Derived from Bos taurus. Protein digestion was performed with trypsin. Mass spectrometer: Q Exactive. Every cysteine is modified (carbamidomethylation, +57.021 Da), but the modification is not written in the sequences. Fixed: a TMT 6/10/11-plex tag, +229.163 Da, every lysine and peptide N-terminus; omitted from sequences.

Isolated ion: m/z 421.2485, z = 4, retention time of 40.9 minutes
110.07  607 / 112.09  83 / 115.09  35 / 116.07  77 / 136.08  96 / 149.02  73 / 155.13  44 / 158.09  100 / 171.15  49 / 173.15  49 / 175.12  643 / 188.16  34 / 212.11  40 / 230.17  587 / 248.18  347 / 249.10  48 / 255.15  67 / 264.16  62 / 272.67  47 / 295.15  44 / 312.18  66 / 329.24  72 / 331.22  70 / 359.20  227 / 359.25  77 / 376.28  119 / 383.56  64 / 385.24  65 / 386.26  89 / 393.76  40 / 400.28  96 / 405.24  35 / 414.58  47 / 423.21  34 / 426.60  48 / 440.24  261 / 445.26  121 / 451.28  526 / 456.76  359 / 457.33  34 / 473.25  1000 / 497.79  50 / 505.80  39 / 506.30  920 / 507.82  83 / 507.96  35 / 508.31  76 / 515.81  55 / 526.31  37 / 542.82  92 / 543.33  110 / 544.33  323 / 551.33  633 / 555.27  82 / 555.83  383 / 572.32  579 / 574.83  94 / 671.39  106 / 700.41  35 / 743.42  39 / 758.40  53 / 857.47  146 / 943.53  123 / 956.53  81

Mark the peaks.
175.12 y1 +R
312.18 y2 +H
440.24 y3 +Q
555.27 y4 +D
456.76 y5++ +K
506.30 y6++ +V
555.83 y7++ +V
473.25 b2 +EN
572.32 b3 +V
671.39 b4 +V
158.09 y1-NH3
295.15 y2-NH3
423.21 y3-NH3
212.11 y3-NH3++
497.79 y6-NH3++
331.22 a1
445.26 a2
544.33 a3
457.33 int VK
700.41 int VKDQ
110.07 imm(H)
112.09 imm(R-NH3)
230.17 intact tag

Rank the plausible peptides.
1. ENVVVKDQHR - 99%

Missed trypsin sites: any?
1; cleavage was missed after K6.

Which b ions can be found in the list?
b2, b3 and b4.

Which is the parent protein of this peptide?
Serpin A3-1 (SERPINA3-1, Q9TTE1), residues 27 to 36; number of other genes with the same peptide: 2.